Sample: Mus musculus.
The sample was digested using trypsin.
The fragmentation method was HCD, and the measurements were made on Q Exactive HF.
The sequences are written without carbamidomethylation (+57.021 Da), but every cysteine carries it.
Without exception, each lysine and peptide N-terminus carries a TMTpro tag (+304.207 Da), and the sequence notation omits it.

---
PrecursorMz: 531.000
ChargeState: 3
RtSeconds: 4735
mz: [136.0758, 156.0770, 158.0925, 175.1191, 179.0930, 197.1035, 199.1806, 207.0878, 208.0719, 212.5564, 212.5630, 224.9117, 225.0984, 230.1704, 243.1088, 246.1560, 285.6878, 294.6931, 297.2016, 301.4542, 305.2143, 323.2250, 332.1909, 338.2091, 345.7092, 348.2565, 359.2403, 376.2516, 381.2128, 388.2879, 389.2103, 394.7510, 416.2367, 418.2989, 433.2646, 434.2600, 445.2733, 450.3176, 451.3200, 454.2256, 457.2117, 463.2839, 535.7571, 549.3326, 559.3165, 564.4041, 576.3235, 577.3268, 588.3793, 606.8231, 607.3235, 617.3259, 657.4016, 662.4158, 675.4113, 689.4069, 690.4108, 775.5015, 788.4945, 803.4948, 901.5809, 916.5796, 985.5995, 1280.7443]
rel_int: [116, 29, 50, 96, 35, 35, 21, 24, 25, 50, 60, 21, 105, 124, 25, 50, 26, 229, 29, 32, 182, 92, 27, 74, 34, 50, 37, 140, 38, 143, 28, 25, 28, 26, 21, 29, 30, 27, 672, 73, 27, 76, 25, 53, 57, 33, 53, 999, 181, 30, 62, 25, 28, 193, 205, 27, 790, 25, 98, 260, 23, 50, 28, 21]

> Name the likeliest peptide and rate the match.
ASNLLLSHK - 0.99

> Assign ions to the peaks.
m/z 451.3200: y1
m/z 588.3793: y2
m/z 294.6931: y2(2+)
m/z 675.4113: y3
m/z 338.2091: y3(2+)
m/z 788.4945: y4
m/z 394.7510: y4(2+)
m/z 901.5809: y5
m/z 376.2516: b1
m/z 463.2839: b2
m/z 577.3268: b3
m/z 690.4108: b4
m/z 803.4948: b5
m/z 916.5796: b6
m/z 657.4016: y3-H2O
m/z 445.2733: b2-H2O
m/z 559.3165: b3-H2O
m/z 985.5995: b7-H2O
m/z 348.2565: a1
m/z 549.3326: a3
m/z 662.4158: a4
m/z 775.5015: a5
m/z 197.1035: internal SH-CO
m/z 207.0878: internal SH-H2O
m/z 225.0984: internal SH
m/z 305.2143: cleaved tag

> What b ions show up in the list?
b1, b2, b3, b4, b5 and b6.

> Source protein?
Serine/threonine-protein kinase VRK1 (Vrk1, Q80X41), residues 180 to 188.